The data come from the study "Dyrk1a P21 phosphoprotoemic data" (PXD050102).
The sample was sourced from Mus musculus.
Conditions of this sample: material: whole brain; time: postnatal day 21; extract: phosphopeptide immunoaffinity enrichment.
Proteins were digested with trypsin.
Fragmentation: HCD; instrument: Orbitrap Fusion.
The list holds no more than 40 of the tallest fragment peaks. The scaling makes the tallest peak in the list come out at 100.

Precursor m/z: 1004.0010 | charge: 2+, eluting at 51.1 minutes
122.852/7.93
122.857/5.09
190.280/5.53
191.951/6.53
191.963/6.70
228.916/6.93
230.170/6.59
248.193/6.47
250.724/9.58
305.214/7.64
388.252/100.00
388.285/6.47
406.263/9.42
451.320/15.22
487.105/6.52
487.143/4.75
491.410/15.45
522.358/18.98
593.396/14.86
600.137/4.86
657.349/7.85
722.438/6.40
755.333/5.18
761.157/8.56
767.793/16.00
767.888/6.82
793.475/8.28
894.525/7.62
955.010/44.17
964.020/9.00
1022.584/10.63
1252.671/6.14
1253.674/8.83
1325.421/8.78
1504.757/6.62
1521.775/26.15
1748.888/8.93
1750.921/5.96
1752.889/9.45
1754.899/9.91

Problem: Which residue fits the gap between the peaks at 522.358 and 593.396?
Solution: The gap amounts to 71.038; the matching residue is alanine (A) at residue mass 71.037.

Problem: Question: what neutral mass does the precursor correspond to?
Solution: 2005.987 Da; that is (m/z − 1.00728) times 2.

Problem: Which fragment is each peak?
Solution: y(1) = 451.320; y(2) = 522.358; y(3) = 593.396; y(4) = 722.438; y(5) = 793.475; y(6) = 894.525; y(8) = 1022.584; y(10) = 1252.671; y(13) = 1521.775; b(4) = 755.333; y(13)-NH3 = 1504.757; b(4)-H3PO4 = 657.349; p-H3PO4++ = 955.010; tag ion = 305.214; y(10) M+1 = 1253.674

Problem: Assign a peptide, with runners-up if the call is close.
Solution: (tmtpro)-T(ph)PGDTEGATAEAAK(tmtpro) (confidence 99%)

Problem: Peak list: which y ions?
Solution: y1, y2, y3, y4, y5, y6, y8, y10 and y13.

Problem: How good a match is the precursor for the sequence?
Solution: The calculated m/z is 1004.0000, so the error is +1.0 ppm.

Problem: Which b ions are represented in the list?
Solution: b4.

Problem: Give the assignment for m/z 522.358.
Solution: Assignment for m/z 522.358: y(2), i.e. the last 2 residues (AK), charge 1+.